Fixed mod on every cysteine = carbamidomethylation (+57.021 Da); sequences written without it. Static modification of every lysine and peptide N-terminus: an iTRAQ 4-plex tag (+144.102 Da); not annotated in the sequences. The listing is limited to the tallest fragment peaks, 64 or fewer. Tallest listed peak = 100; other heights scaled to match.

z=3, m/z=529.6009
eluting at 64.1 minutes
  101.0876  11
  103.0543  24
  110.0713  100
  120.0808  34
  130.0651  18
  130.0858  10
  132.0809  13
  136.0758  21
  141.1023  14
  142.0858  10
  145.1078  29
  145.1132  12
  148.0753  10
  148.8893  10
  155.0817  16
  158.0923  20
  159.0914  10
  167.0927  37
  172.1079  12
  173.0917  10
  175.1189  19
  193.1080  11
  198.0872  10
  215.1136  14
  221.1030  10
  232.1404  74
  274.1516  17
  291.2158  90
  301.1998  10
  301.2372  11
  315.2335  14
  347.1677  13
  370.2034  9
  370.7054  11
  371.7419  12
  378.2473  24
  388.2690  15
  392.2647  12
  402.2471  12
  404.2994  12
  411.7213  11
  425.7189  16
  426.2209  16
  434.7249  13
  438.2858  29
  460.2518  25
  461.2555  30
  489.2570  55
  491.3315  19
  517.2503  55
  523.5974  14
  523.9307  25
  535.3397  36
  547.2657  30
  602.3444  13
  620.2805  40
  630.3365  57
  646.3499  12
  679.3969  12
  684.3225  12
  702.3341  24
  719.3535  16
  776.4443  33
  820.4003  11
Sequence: EGWIHTVCIN(+0.98)GR
Probability: 99%
Formula: C66[13C]3H107N20[15N]O20S | Calculated monoisotopic mass: 1585.7793 Da | Precursor error: +1.0 ppm | Intensity explained: 46% | Bonds covered: 10 of 11 | Precursor neutral mass: 1585.781 Da
Peak identities: 110.0713 -> H immonium; 232.1404 -> y2; 630.3365 -> b4; 517.2503 -> b3; 489.2570 -> a3; 620.2805 -> y5; 145.1078 -> cleaved tag; 523.9307 -> parent-H2O+++ M+1; 460.2518 -> y4; 158.0923 -> y1-NH3; 175.1189 -> y1; 274.1516 -> b1; 719.3535 -> y6; 426.2209 -> b6-H2O++ M+1; 425.7189 -> b6-H2O++; 215.1136 -> y2-NH3; 523.5974 -> parent-H2O+++; 602.3444 -> a4; 434.7249 -> b6++; 347.1677 -> y3; 820.4003 -> y7; 159.0914 -> W immonium

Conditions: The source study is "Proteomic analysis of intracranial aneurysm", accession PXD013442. Sample origin: Homo sapiens. Proteins were subjected to digestion with trypsin. Instrument and fragmentation method: LTQ Orbitrap, HCD.